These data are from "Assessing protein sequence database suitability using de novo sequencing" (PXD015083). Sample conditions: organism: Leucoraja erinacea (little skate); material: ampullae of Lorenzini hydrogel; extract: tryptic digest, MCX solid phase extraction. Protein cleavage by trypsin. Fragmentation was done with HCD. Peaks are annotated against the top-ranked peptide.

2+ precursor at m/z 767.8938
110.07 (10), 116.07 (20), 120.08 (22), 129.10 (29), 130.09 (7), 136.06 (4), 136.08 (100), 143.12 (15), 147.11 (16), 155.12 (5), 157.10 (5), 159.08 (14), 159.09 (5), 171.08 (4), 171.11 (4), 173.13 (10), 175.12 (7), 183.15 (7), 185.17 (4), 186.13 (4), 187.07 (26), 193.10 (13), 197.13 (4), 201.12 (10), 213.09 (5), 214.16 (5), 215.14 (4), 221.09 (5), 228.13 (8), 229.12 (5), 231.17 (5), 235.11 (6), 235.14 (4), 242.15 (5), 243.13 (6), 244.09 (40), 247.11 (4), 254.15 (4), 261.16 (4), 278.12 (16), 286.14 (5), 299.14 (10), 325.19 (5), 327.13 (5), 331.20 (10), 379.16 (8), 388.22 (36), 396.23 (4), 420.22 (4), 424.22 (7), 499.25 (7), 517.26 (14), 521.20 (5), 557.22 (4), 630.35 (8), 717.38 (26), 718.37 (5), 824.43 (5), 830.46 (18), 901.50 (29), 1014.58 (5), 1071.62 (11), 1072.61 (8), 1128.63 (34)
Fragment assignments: nothing assigned
Peptide: not identified
Measured neutral mass: 1533.773 Da